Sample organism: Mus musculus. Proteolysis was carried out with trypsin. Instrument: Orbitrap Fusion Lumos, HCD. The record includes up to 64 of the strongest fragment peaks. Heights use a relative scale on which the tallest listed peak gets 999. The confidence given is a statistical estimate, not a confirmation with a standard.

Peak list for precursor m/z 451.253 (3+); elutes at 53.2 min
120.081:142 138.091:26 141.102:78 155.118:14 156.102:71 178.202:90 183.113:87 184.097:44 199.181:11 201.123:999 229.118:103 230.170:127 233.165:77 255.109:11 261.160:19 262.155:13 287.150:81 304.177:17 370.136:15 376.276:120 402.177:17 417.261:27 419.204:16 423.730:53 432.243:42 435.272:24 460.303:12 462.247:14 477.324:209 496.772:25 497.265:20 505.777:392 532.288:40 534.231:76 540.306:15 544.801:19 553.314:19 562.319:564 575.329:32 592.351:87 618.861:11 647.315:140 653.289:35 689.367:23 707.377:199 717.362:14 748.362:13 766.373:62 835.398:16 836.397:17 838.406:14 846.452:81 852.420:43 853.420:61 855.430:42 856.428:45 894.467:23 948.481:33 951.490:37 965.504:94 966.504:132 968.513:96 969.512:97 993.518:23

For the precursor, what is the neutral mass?
(m/z − 1.00728) × 3 = 1350.737 Da.

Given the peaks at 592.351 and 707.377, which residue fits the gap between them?
With a residue mass of 115.027, aspartate (D) matches the gap of 115.026.

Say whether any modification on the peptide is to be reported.
Yes - a TMT 6/10/11-plex tag on K9.

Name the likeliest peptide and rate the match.
DLLFRDDTK(tmt)
Estimated confidence: 0.99

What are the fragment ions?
{"Imm-F": 120.081, "a2": 201.123, "b2": 229.118, "intact tag": 230.170, "internal LF-CO": 233.165, "internal LF": 261.160, "internal FR": 304.177, "y1": 376.276, "internal LFR": 417.261, "internal FRD": 419.204, "y5-NH3(2+)": 423.730, "y5(2+)": 432.243, "y2": 477.324, "y6-H2O(2+)": 496.772, "y6-NH3(2+)": 497.265, "y6(2+)": 505.777, "internal LFRD": 532.288, "internal FRDD": 534.231, "y7-H2O(2+)": 553.314, "y7(2+)": 562.319, "y3-NH3": 575.329, "y3": 592.351, "y8(2+)": 618.861, "y4-H2O": 689.367, "y4": 707.377, "y5-NH3": 846.452, "y6-NH3": 993.518}

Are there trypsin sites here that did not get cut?
Missed cleavages: 1; C-terminal to R5.

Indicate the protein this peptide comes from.
Serotransferrin (Tf, Q921I1), residues 646 to 654; number of other genes with the same peptide: 1.

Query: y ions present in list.
y1, y2, y3, y4, y5, y6, y7 and y8.

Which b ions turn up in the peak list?
b2.